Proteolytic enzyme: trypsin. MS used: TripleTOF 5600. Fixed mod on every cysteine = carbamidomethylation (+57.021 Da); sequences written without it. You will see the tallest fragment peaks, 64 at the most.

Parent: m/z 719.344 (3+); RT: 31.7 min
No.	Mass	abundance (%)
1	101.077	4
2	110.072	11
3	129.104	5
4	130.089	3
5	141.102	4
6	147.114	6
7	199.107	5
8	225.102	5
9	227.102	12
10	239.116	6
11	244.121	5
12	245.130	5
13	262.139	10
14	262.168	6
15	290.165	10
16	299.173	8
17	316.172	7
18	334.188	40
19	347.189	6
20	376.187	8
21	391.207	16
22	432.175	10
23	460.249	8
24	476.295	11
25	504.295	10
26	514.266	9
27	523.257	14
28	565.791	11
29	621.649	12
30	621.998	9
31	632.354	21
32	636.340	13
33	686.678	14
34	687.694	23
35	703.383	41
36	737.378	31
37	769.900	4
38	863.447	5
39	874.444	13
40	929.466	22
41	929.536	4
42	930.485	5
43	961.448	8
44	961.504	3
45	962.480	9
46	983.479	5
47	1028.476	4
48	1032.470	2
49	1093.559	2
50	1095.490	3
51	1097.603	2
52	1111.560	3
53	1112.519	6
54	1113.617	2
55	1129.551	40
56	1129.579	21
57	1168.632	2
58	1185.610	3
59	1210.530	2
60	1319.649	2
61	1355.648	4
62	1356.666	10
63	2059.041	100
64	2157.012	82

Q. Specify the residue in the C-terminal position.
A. Lysine, written K.

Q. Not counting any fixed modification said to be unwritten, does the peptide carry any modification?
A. Yes, specifically phosphorylation on T1.

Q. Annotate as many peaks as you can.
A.
y1 +K	147.114
y2 +D	262.139
y3 +N	376.187
y4 +F	523.257
y5 +L	636.340
y6 +T	737.378
y7 +H	874.444
y10 +PAS	1129.551
y12 +PE	1355.648
y1-NH3	130.089
y10-H2O	1111.560
y10-NH3	1112.519
b3-H3PO4	334.188
b4-H3PO4	391.207
b5-H3PO4	504.295
b6-H3PO4	632.354
b7-H3PO4	703.383
b9-H3PO4	929.466
p-H3PO4^3+	686.678
internal PE-CO	199.107
internal PE	227.102
internal HT	239.116
internal GLQ	299.173
immonium H	110.072

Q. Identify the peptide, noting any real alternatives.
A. T(+79.97)LHGLQAPEPASHTLFNDK, probability 99%

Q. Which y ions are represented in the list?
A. y1, y2, y3, y4, y5, y6, y7, y10 and y12.

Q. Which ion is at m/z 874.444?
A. The signal at m/z 874.444 is annotated y7: the last 7 residues (HTLFNDK), charge 1+.